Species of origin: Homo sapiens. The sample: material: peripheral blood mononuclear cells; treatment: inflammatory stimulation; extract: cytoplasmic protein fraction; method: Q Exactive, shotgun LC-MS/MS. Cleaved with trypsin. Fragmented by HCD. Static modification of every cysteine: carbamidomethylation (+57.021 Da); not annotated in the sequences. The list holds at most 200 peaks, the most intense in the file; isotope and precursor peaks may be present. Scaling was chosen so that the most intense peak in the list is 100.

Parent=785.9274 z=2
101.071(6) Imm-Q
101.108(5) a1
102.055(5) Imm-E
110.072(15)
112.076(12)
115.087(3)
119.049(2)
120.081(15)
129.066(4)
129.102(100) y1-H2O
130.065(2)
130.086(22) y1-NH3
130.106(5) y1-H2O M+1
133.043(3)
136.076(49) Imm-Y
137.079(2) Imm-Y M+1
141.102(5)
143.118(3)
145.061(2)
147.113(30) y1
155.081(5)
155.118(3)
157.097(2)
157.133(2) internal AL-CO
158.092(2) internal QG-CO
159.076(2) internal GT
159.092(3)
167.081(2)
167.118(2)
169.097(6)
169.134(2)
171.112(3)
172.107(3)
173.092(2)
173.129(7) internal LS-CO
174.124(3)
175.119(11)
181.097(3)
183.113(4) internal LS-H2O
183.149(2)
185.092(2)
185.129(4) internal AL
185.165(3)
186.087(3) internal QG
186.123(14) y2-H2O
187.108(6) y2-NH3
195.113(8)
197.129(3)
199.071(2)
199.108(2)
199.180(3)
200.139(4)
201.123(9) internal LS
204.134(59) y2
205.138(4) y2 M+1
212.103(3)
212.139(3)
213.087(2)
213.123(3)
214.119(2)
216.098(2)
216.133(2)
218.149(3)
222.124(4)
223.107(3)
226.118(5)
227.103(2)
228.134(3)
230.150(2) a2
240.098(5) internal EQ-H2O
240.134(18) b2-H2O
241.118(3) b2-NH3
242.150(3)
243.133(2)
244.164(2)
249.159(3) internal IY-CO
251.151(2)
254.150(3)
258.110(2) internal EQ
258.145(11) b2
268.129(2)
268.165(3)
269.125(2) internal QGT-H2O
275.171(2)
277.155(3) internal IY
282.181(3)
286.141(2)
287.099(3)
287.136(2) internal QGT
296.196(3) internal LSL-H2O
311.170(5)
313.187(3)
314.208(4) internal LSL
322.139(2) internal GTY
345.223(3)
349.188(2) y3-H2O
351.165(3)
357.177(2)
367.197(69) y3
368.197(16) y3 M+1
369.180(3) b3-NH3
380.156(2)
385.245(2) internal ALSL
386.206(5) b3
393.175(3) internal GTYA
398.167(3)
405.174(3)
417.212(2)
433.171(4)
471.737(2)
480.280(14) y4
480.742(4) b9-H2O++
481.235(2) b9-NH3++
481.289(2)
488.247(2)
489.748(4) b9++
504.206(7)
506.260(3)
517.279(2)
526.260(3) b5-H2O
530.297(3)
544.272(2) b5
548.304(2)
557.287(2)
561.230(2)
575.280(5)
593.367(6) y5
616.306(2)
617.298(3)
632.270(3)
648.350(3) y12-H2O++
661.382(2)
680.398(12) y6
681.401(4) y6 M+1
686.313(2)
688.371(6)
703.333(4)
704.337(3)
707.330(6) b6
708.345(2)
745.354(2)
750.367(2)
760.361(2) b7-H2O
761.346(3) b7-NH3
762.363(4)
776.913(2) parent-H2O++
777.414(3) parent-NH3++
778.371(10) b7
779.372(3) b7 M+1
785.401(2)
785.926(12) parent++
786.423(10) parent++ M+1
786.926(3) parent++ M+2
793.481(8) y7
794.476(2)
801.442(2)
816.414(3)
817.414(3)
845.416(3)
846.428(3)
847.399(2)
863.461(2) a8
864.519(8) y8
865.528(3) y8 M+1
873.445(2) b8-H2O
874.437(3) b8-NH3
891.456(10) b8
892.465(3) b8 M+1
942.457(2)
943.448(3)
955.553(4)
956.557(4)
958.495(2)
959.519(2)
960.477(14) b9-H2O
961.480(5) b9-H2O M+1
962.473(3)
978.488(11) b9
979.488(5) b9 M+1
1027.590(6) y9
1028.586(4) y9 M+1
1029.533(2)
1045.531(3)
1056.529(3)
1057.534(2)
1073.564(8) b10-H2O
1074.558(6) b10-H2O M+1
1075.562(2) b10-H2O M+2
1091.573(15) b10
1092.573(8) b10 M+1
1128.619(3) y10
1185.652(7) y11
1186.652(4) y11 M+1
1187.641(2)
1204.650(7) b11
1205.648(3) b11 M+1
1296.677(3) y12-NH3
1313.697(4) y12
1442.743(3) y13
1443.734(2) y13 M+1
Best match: KEQGTYALSLIYGK
Est. probability: 0.99
Chemical formula: C72H115N17O22; Share of listed intensity explained: 68%; Bonds covered: 13 of 13; From protein: Tyrosine-protein kinase ZAP-70 (ZAP70, P43403); Residues: 193-206; Taxon: Homo sapiens